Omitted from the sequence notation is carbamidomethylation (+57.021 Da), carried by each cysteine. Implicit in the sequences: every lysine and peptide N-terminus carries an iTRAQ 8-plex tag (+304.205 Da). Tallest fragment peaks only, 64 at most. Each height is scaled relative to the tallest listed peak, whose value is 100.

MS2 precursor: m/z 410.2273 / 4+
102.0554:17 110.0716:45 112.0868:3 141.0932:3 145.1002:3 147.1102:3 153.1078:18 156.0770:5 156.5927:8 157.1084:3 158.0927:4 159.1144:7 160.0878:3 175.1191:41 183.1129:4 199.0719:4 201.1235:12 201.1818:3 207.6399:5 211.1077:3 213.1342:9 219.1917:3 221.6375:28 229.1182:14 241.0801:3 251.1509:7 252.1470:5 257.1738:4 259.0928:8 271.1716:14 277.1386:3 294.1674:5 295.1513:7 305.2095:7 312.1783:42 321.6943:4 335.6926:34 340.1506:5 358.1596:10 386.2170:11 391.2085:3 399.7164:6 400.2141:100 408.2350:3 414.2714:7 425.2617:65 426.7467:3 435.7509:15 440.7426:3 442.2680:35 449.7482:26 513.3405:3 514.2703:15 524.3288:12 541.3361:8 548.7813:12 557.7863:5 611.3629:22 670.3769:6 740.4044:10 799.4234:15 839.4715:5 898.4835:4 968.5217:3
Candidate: HVEEVESVLHR
Probability correct: 99%
Modifications: only the fixed ones | Chemical formula: C64[13C]7H116N21[15N]O22 | Monoisotopic mass: 1636.8840 Da | Error: -2.4 ppm | Share of listed intensity explained: 86% | Cleavages seen: 10 of 10 | Precursor neutral mass: 1636.880 Da | Stretches of unproven order: none
Ion assignments: 102.06: E immonium | 110.07: H immonium | 112.09: R-NH3 immonium | 156.59: y2 2+ | 157.11: y1-H2O | 158.09: y1-NH3 | 175.12: y1 | 201.12: internal VE-CO | 211.11: internal VE-H2O | 213.13: y3 2+ | 221.64: b1 2+ | 229.12: internal VE | 241.08: internal EE-H2O | 251.15: internal LH | 259.09: internal EE | 271.17: b2 2+ | 294.17: y2-H2O | 295.15: y2-NH3 | 305.21: tag ion | 312.18: y2 | 335.69: b3 2+ | 340.15: internal VEE-H2O | 358.16: internal VEE | 391.21: b4-H2O 2+ | 400.21: b4 2+ | 408.24: y3-NH3 | 414.27: a1 | 425.26: y3 | 440.74: b5-H2O 2+ | 442.27: b1 | 449.75: b5 2+ | 513.34: a2 | 514.27: b6 2+ | 524.33: y4 | 541.34: b2 | 548.78: b7-H2O 2+ | 557.79: b7 2+ | 611.36: y5 | 670.38: b3 | 740.40: y6 | 799.42: b4 | 839.47: y7 | 898.48: b5 | 968.52: y8

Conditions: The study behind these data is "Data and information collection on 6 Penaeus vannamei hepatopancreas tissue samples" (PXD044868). The biological material was derived from Penaeus vannamei. Sample details: material: hepatopancreas; treatment: white spot syndrome virus infection; time: 12 h post infection. The protein sample was treated with trypsin for digestion. For these measurements the instrument was Q Exactive HF.